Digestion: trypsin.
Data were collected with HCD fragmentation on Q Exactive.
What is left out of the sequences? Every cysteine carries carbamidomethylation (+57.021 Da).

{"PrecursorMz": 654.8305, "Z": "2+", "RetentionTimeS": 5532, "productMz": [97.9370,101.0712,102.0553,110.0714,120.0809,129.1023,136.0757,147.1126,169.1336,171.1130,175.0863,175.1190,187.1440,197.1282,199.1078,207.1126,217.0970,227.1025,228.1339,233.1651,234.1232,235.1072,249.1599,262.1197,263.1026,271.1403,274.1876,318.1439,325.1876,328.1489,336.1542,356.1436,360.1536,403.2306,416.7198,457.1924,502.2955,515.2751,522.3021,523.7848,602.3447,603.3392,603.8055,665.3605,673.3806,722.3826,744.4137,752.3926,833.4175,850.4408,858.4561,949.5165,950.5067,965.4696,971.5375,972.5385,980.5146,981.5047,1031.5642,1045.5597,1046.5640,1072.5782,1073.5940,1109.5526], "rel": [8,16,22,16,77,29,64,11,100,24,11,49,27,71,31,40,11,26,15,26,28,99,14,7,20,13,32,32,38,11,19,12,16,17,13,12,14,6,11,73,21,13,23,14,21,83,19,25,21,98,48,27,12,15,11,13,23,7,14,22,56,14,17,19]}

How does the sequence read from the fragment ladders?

Neutral precursor mass: 1307.646 Da, from m/z 654.8305 at charge 2+.

y ions: C-terminus first, starting mass water plus a proton (19.018):
y1 175.1190: +156.1012 = R
y2 274.1876: +99.0686 = V
y3 403.2306: +129.0430 = E
y4 502.2955: +99.0649 = V
y5 665.3605: +163.0650 = Y
y6 722.3826: +57.0221 = G
y7 850.4408: +128.0582 = Q
y8 949.5165: +99.0757 = V
y9 1046.5640: +97.0475 = P
From the last y ion up to MH+: 262.09 = a mass that would fit D + F, or M + M

b ions read from the N-terminal end; the starting point is a proton (1.007):
b2 263.1026: +262.0953 = a mass that would fit D + F, or M + M
b3 360.1536: +97.0510 = P

That gives {262.0953}PVQGYVEVR; these steps do not settle the rest.

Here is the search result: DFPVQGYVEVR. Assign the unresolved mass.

Gap 262.0953 -> DF (262.095)
Calculated mass 1307.651 Da; observed 1307.646 Da.

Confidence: near certain
Identified fragments:
| m/z | ion |
|---|---|
| 175.1190 | y1 |
| 274.1876 | y2 |
| 403.2306 | y3 |
| 502.2955 | y4 |
| 665.3605 | y5 |
| 722.3826 | y6 |
| 850.4408 | y7 |
| 949.5165 | y8 |
| 1046.5640 | y9 |
| 523.7848 | y9²⁺ |
| 263.1026 | b2 |
| 360.1536 | b3 |
| 833.4175 | y7-NH3 |
| 416.7198 | y7-H2O²⁺ |
| 515.2751 | y9-NH3²⁺ |
| 235.1072 | a2 |
| 169.1336 | internal PV-CO |
| 197.1282 | internal PV |
| 228.1339 | internal VQ |
| 325.1876 | internal PVQ |
| 101.0712 | imm Q |
| 102.0553 | imm E |
| 120.0809 | imm F |
| 136.0757 | imm Y |